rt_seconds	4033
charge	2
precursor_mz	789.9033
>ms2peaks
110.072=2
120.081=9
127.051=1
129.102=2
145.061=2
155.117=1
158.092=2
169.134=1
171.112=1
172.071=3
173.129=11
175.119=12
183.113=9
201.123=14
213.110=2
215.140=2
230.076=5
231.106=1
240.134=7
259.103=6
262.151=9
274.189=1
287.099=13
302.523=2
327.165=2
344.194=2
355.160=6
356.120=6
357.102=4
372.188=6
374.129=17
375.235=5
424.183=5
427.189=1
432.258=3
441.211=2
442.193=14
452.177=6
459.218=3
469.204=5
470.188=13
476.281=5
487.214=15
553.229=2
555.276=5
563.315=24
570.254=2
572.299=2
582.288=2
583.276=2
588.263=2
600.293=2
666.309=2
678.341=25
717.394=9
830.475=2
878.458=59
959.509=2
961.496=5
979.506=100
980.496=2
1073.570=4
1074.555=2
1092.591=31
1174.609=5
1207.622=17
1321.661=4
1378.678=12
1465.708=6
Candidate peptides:
1. LSGNDLTSLDSTLSR - confident
Mass error: +1.5 ppm | Share of listed intensity explained: 81% | Bond coverage: 13 of 14 | Order not fixed by the main ion series: S8-L9
Marked peaks:
175.119  y1
262.151  y2
375.235  y3
476.281  y4
563.315  y5
678.341  y6
878.458  y8
979.506  y9
1092.591  y10
1207.622  y11
1321.661  y12
1378.678  y13
1465.708  y14
201.123  b2
372.188  b4
487.214  b5
600.293  b6
158.092  y1-NH3
961.496  y9-H2O
183.113  b2-H2O
240.134  b3-H2O
355.160  b4-NH3
469.204  b5-H2O
470.188  b5-NH3
582.288  b6-H2O
583.276  b6-NH3
173.129  a2
344.194  a4
459.218  a5
127.051  int(SG-H2O)
145.061  int(SG)
172.071  int(GN)
215.140  int(LT)
230.076  int(ND)
259.103  int(SGN)
287.099  int(GND)
374.129  int(SGND)

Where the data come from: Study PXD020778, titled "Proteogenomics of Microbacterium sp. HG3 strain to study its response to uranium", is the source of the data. Organism(s): Microbacterium sp. Sample conditions: strain: HG3. The digestion used trypsin. Acquisition was done on Q Exactive HF.